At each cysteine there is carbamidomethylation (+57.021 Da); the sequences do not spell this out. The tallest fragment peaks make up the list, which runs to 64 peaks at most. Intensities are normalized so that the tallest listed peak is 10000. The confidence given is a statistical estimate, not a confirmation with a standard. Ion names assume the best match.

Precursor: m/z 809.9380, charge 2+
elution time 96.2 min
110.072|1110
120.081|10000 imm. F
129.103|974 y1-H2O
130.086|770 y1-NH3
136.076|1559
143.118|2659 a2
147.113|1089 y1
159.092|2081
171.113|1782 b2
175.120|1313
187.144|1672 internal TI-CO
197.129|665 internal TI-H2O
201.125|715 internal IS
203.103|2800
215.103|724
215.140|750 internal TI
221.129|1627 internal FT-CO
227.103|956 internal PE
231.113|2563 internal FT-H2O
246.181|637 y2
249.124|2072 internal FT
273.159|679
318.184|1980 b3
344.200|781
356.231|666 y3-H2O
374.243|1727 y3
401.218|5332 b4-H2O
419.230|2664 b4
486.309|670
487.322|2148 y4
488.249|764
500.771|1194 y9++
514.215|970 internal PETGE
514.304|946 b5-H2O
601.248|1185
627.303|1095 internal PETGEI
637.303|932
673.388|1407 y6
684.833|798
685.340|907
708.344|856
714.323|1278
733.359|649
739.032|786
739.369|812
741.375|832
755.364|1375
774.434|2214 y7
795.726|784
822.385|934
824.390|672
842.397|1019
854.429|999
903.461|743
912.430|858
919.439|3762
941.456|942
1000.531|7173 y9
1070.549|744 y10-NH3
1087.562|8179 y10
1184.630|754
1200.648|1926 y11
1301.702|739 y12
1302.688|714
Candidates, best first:
  GLFTISPETGEIQVK: 0.99
Modifications: none
Chemical formula: C73H119N17O24
Calculated mass: 1617.8614 Da
Precursor error: +0.0 ppm
Intensity explained: 67%
Backbone bonds with an ion: 11 of 14
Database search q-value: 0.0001
Protein's organism: Homo sapiens
Observed mass: 1617.861 Da

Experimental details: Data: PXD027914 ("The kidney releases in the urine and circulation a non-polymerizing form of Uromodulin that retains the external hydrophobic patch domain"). Sample origin: Homo sapiens. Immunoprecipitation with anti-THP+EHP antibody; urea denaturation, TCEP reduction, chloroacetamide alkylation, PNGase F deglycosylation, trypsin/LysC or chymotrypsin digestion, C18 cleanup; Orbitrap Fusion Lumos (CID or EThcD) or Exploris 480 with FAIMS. Conditions of this sample: material: urine; method: Orbitrap Exploris 480, FAIMS 3 compensation voltages, 180 min gradient. The peptides result from digestion with trypsin. Method used for fragmentation: HCD.